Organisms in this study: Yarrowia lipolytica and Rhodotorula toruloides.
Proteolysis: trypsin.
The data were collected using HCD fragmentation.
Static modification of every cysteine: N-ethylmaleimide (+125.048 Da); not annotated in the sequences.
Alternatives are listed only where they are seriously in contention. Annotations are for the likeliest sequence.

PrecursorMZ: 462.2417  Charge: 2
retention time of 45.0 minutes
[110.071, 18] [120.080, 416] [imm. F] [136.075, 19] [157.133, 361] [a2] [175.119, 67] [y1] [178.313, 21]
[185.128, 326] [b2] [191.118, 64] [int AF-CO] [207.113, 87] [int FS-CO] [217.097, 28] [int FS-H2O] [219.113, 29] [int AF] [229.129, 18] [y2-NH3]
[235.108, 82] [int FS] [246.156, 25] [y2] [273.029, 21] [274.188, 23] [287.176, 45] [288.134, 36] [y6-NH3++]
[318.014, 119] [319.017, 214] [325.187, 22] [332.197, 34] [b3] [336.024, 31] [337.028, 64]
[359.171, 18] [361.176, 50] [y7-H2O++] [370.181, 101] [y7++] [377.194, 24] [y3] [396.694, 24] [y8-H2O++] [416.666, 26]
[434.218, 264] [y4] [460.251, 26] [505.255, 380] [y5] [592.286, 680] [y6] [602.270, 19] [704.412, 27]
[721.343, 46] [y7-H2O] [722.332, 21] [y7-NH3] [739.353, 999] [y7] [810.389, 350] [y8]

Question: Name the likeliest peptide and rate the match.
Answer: LAFSAGMAR
Probability correct: 0.99
Other possibilities: -

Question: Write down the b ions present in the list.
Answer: b2 and b3.

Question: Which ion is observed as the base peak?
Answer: That peak, m/z 739.353, is y7: the last 7 residues (FSAGMAR), charge 1+.